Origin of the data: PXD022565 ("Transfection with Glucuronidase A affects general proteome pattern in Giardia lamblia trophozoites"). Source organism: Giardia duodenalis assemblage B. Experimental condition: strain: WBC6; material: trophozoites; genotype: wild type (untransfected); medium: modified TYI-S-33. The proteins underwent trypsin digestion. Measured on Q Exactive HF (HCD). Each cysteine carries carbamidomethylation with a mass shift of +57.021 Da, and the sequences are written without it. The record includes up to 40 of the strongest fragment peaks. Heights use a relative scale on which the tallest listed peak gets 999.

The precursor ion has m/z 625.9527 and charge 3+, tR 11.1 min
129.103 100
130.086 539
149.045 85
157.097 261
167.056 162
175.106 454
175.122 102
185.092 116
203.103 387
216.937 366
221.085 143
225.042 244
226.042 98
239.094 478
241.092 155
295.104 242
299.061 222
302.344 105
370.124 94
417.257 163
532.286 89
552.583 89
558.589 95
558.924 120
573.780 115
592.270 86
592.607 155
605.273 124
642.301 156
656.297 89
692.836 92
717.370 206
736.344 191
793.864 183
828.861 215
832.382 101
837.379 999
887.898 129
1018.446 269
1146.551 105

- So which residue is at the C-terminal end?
  R = arginine.

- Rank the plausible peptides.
  TTSDSTHKGEDNADNKR [secure, 99%]

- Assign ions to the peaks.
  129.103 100 unknown
130.086 539 unknown
149.045 85 unknown
157.097 261 unknown
167.056 162 unknown
175.106 454 a2
175.122 102 y1
185.092 116 b2-H2O
203.103 387 b2
216.937 366 unknown
221.085 143 unknown
225.042 244 unknown
226.042 98 unknown
239.094 478 unknown
241.092 155 unknown
295.104 242 unknown
299.061 222 unknown
302.344 105 unknown
370.124 94 unknown
417.257 163 y3
532.286 89 y4
552.583 89 unknown
558.589 95 y15³⁺
558.924 120 y15³⁺ isotope
573.780 115 y10²⁺
592.270 86 y16³⁺
592.607 155 y16³⁺ isotope
605.273 124 unknown
642.301 156 y11²⁺
656.297 89 unknown
692.836 92 y12²⁺
717.370 206 y6
736.344 191 y13²⁺
793.864 183 y14²⁺
828.861 215 y15-NH3²⁺
832.382 101 y7
837.379 999 y15²⁺
887.898 129 y16²⁺
1018.446 269 y9
1146.551 105 y10